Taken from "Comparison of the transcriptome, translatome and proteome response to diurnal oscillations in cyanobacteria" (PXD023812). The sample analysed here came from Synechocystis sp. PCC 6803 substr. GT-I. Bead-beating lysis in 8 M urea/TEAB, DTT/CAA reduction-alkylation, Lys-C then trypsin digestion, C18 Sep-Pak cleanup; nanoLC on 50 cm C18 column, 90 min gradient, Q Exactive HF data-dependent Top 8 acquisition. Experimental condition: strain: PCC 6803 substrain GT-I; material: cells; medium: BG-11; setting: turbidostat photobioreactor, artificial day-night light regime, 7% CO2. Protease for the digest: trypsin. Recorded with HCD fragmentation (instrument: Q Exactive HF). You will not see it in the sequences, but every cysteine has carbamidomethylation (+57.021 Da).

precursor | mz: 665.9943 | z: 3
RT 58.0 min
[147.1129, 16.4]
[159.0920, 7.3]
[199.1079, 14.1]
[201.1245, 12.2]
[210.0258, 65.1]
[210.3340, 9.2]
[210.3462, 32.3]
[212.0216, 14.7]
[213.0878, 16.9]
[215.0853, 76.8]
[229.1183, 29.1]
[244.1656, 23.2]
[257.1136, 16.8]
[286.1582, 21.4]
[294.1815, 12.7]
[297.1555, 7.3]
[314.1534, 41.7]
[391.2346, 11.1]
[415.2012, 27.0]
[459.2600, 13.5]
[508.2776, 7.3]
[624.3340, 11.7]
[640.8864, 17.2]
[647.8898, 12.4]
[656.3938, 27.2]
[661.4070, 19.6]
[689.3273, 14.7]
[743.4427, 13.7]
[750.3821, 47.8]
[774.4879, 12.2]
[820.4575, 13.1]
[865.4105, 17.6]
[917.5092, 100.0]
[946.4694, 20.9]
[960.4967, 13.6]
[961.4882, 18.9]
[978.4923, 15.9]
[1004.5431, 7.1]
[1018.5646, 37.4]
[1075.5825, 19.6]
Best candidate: ESPYTQAQILDPDFFPK (90%)
Modifications: none
Chemical formula: C93H134N20O29
Monoisotopic mass: 1994.9626 Da
Error: -0.7 ppm
Share of listed intensity explained: 14%
Cleavages seen: 6 of 16
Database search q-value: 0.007
Source protein: Slr1203 protein (slr1203, P73353)
Residues: 127-143
Species: Synechocystis sp.
Order taken from the database: E1-I9, P12-F14
Annotation: 147.1129: y1; 244.1656: y2; 391.2346: y3; 750.3821: y6; 865.4105: y7; 978.4923: y8